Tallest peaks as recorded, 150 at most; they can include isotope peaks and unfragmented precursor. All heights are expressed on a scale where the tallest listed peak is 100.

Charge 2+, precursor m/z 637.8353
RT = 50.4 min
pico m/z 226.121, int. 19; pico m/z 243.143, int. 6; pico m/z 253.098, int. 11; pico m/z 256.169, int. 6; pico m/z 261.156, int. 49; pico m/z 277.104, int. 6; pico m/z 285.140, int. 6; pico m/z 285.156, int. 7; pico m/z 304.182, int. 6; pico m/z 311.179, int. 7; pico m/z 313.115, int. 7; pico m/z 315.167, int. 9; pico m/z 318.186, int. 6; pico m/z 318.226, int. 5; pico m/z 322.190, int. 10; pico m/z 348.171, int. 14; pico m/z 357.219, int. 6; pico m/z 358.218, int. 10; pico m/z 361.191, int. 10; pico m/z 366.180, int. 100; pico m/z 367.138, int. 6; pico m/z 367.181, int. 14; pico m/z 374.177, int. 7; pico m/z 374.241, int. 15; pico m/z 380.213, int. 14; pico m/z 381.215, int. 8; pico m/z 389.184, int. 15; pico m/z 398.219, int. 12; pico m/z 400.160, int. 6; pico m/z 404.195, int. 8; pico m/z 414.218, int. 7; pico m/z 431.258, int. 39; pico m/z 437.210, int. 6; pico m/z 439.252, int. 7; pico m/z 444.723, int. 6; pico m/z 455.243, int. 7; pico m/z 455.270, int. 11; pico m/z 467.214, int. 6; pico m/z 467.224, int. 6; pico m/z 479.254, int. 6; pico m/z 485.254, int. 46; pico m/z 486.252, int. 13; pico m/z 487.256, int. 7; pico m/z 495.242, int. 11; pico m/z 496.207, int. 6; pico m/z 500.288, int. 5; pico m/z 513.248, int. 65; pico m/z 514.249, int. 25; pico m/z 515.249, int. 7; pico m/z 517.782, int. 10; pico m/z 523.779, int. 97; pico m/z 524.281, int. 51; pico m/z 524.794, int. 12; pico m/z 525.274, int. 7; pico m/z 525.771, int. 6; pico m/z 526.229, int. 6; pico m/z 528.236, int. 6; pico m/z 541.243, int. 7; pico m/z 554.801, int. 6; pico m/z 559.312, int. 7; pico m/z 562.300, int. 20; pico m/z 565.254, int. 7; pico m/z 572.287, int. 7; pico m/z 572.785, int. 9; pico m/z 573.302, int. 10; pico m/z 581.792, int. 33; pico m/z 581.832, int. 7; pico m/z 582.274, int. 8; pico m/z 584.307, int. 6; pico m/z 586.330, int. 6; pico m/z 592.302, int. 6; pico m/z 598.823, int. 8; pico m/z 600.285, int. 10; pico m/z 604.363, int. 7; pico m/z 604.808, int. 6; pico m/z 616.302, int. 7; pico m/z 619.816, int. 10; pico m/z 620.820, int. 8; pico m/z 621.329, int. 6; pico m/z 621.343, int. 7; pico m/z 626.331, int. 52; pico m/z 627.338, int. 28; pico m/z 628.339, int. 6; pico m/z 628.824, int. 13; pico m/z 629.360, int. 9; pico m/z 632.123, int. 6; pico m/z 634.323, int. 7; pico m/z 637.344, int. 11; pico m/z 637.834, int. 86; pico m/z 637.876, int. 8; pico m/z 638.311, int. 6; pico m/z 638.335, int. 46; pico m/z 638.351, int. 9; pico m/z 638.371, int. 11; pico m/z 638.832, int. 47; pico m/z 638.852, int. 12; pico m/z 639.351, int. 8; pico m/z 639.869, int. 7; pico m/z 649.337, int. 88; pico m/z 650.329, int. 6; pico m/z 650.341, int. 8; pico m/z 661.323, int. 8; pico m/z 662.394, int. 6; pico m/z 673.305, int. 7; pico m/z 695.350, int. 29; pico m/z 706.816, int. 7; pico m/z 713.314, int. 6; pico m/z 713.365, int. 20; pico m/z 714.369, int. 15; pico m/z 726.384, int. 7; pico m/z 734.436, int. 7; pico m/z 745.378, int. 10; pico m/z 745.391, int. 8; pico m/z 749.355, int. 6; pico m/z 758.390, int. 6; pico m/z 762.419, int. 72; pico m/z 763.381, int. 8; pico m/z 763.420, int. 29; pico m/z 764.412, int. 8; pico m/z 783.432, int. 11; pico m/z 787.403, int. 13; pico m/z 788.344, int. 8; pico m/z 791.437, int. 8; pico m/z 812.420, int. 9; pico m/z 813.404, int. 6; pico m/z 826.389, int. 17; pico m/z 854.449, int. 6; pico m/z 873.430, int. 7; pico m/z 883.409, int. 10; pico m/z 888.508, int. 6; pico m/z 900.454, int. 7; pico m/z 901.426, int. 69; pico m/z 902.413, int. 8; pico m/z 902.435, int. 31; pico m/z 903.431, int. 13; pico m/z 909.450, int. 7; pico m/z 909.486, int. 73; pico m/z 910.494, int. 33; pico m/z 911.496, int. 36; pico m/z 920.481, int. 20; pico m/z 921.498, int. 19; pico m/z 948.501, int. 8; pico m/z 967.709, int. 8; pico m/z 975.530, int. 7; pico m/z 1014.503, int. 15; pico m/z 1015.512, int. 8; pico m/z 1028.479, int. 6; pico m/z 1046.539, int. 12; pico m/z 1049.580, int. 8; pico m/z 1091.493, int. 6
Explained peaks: 261.156 -> y(2)+ | 285.156 -> internal GIN | 348.171 -> b(3)-H2O+ | 357.219 -> y(3)-NH3+ | 366.180 -> b(3)+ | 367.181 -> b(3)+ isotope | 374.241 -> y(3)+ | 389.184 -> internal LSMG | 398.219 -> internal HFL | 400.160 -> internal DHF | 431.258 -> y(4)+ | 455.243 -> y(8)++ | 485.254 -> a(4)+ | 495.242 -> b(4)-H2O+ | 513.248 -> b(4)+ | 514.249 -> b(4)+ isotope | 515.249 -> b(4)+ 2nd isotope | 523.779 -> y(9)++ | 524.281 -> y(9)++ isotope | 562.300 -> y(5)+ | 572.287 -> y(10)-H2O++ | 572.785 -> y(10)-NH3++ | 626.331 -> b(5)+ | 627.338 -> b(5)+ isotope | 628.339 -> b(5)+ 2nd isotope | 628.824 -> prec-H2O++ | 637.834 -> prec++ | 638.335 -> prec++ isotope | 638.832 -> prec++ 2nd isotope | 649.337 -> y(6)+ | 650.341 -> y(6)+ isotope | 695.350 -> b(6)-H2O+ | 713.365 -> b(6)+ | 714.369 -> b(6)+ isotope | 745.391 -> y(7)-NH3+ | 762.419 -> y(7)+ | 763.420 -> y(7)+ isotope | 826.389 -> b(7)-H2O+ | 873.430 -> a(8)+ | 883.409 -> b(8)-H2O+ | 901.426 -> b(8)+ | 902.435 -> b(8)+ isotope | 903.431 -> b(8)+ 2nd isotope | 909.486 -> y(8)+ | 910.494 -> y(8)+ isotope | 911.496 -> y(8)+ 2nd isotope | 1014.503 -> b(9)+ | 1015.512 -> b(9)+ isotope | 1046.539 -> y(9)+
Proposed peptide: LDHFLSMGINK (0.99)
PTMs: none
Bonds covered: 8 of 10
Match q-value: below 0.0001
Protein's organism: Homo sapiens
Measured neutral mass: 1273.656 Da
Residues the ladder does not order: L1-D2, N10-K11

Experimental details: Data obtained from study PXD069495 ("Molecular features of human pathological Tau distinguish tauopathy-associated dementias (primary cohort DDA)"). This sample is of Homo sapiens origin. Conditions of this sample: material: cerebral cortex; clinical group: Alzheimer disease; extract: sarkosyl-insoluble fraction. Proteolysis: trypsin. Spectra were acquired on timsTOF Pro.